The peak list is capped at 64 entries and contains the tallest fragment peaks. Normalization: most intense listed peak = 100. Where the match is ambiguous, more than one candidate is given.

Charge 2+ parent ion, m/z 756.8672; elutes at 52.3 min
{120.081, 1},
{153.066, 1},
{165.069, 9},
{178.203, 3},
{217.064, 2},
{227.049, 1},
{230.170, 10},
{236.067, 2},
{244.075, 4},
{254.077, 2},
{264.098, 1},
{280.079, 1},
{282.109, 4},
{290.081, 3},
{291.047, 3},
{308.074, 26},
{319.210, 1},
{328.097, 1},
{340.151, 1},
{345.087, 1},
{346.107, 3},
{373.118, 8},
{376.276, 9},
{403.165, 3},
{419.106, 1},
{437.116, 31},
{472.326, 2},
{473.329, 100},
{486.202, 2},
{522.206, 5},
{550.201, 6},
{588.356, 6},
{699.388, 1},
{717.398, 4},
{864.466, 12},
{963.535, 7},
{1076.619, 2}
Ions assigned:
m/z 120.081: imm(F)
m/z 230.170: tag ion
m/z 244.075: b2-CH4SO
m/z 280.079: a2
m/z 290.081: C(cam)E internal
m/z 308.074: b2
m/z 373.118: b3-CH4SO
m/z 376.276: y1
m/z 403.165: C(cam)EI internal
m/z 419.106: b3-H2O
m/z 437.116: b3
m/z 473.329: y2
m/z 486.202: b4-CH4SO
m/z 522.206: a4
m/z 550.201: b4
m/z 588.356: y3
m/z 699.388: y4-H2O
m/z 717.398: y4
m/z 864.466: y5
m/z 963.535: y6
m/z 1076.619: y7
Candidate peptides:
1. M(ox)C(cam)EIVFEDPK(tmt) - 0.99
Elemental formula: C63[13C]4H106N13[15N]O21S2
Matched intensity: 87%
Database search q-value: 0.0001
From protein: Bifunctional glutamate/proline--tRNA ligase (Eprs1, Q8CGC7)
Location: 1251-1260
Protein's organism: Mus musculus

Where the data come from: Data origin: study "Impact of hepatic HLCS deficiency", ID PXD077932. The sample was prepared from Mus musculus. Recorded for this sample: run type: fraction series; material: liver; genotype: Hlcs floxed; time: 24 h fasted; tmt mix: eGFP-injected control and iCre-injected Hlcs liver knockout; fraction: 5. The protease here was trypsin. Run on Orbitrap Fusion Lumos, fragmented with HCD.